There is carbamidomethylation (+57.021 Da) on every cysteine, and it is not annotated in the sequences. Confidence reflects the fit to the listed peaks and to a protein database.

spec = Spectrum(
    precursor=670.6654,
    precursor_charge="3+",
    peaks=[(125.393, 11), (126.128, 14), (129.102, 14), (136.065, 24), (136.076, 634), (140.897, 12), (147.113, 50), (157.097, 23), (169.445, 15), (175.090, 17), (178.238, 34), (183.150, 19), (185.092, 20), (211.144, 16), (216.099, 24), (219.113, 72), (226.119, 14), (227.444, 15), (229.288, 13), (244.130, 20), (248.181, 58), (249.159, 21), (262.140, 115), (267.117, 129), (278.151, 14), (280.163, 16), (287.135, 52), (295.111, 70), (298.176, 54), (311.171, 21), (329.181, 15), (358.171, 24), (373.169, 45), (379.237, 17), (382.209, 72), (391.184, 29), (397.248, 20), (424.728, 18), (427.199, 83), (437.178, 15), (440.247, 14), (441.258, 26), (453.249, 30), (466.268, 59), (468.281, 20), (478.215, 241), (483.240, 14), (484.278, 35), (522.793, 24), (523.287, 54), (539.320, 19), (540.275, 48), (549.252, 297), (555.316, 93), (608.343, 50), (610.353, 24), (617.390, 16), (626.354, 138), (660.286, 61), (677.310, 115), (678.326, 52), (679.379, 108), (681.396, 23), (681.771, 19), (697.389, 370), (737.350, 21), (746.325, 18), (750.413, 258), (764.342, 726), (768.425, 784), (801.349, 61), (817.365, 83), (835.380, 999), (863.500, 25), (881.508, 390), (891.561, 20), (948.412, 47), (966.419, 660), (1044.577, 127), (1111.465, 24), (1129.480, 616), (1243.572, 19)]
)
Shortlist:
1. SPISVAAAAIYMASQASEDK (confidence 98%)
Molecular formula: C86H140N22O31S | Calculated mass: 2008.9776 Da | Mass error: -1.6 ppm | Explained intensity: 88% | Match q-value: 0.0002
Fragment assignments: 147.113 is y1, 262.140 is y2, 391.184 is y3, 478.215 is y4, 549.252 is y5, 677.310 is y6, 764.342 is y7, 835.380 is y8, 966.419 is y9, 1129.480 is y10, 185.092 is b2, 298.176 is b3, 484.278 is b5, 555.316 is b6, 626.354 is b7, 697.389 is b8, 768.425 is b9, 881.508 is b10, 1044.577 is b11, 129.102 is y1-H2O, 244.130 is y2-H2O, 373.169 is y3-H2O, 660.286 is y6-NH3, 746.325 is y7-H2O, 817.365 is y8-H2O, 948.412 is y9-H2O, 1111.465 is y10-H2O, 280.163 is b3-H2O, 466.268 is b5-H2O, 608.343 is b7-H2O, 679.379 is b8-H2O, 750.413 is b9-H2O, 863.500 is b10-H2O, 157.097 is a2, 183.150 is int(PI-CO), 211.144 is int(PI), 216.099 is int(SQ), 267.117 is int(YM-CO), 287.135 is int(ASQ), 295.111 is int(YM), 329.181 is int(SVAA), 358.171 is int(ASQA), 397.248 is int(PISV), 468.281 is int(PISVA), 539.320 is int(PISVAA), 136.076 is imm(Y)

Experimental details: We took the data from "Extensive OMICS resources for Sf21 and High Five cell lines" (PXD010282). Species in the dataset: Spodoptera frugiperda and Trichoplusia ni. The sample: strain: High Five; material: cells; extract: tryptic peptides, high pH reversed-phase prefractionated; method: MaxQuant Andromeda peak list, HCD FTMS. Cleaved with trypsin. Fragment m/z values are singly charged equivalents where a charge could be assigned, and as recorded otherwise.